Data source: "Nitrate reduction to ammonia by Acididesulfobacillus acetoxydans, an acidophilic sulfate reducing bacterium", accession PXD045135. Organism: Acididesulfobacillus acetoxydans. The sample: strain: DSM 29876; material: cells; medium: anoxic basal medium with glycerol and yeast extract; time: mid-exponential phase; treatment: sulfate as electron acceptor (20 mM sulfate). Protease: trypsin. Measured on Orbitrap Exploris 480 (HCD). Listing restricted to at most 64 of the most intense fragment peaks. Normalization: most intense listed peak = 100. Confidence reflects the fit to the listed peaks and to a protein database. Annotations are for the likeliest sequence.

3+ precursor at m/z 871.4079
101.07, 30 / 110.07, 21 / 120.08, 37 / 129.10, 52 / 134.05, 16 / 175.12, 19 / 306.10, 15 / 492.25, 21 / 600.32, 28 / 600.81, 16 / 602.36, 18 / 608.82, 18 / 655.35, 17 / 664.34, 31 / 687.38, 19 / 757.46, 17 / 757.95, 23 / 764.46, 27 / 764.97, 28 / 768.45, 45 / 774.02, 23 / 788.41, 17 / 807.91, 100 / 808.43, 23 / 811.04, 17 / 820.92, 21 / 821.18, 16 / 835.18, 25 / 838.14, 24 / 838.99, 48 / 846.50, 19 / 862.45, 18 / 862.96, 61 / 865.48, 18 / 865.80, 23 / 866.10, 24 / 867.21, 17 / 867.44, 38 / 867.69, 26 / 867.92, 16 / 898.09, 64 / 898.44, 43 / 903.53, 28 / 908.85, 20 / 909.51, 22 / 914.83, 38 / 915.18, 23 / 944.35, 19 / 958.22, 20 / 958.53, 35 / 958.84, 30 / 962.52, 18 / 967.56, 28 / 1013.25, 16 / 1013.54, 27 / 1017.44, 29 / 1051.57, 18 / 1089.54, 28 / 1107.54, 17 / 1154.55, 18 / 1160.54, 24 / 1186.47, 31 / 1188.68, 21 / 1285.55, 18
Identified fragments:
134.05 y1 +D
306.10 y3 +GD
944.35 y8
1186.47 y10 +LE
1285.55 y11 +V
664.34 b12++
1089.54 b19++
101.07 imm(Q)
110.07 imm(H)
Assignment: TKKEAEQNAAQQVLEHWGEEGDD (90%)
Chemical formula: C109H166N32O43 | Precursor error: +8.9 ppm | Intensity explained: 12% | Protein's organism: Acididesulfobacillus acetoxydans | Observed mass: 2611.202 Da | Order not shown by the fragments: T1-Q12, L14-E15, H16-E19, G21-D22